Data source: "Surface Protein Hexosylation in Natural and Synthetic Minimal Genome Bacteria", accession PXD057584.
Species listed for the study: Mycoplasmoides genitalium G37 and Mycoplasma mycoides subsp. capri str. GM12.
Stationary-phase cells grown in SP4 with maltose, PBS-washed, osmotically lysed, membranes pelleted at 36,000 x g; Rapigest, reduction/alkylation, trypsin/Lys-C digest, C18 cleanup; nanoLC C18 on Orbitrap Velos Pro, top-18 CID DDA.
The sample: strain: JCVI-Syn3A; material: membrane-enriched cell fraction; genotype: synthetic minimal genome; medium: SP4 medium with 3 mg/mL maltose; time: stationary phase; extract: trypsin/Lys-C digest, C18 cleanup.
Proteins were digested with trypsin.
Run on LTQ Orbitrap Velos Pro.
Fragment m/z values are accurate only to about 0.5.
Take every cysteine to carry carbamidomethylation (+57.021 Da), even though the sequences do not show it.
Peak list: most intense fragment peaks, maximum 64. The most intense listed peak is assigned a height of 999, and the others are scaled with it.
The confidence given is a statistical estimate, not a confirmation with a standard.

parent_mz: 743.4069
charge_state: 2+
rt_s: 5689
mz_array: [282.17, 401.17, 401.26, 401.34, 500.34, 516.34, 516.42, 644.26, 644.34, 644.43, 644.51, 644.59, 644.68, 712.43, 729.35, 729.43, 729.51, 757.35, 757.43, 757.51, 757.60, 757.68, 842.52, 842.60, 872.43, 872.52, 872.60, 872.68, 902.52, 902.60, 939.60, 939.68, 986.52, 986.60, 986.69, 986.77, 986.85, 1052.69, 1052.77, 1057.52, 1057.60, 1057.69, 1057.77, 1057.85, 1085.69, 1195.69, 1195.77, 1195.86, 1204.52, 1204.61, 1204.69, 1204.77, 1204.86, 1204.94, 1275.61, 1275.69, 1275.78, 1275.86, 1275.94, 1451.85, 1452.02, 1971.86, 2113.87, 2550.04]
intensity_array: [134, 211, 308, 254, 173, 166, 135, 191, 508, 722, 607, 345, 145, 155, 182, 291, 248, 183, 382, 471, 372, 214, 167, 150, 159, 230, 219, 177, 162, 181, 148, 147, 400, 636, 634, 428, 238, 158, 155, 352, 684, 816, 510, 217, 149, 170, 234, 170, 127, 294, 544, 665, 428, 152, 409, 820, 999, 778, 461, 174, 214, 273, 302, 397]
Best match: PIAFANDLGADILR
Conf.: confident
Elemental formula: C67H108N18O20
Theoretical neutral mass: 1484.7987 Da
Mass error: +0.3 ppm
Explained intensity: 29%
Backbone bonds with an ion: 9 of 13
Termini: one end was not made by the enzyme
Order taken from the database: P1-I2, G9-A10, I12-R14
Peaks accounted for: 282.17 [b3] | 401.26 [y3] | 500.34 [b5] | 516.34 [y4] | 644.43 [y6] | 712.43 [b7-NH3] | 729.43 [b7] | 757.51 [y7] | 842.52 [b8] | 872.52 [y8] | 986.60 [y9] | 1057.69 [y10] | 1085.69 [b11] | 1204.77 [y11] | 1275.78 [y12]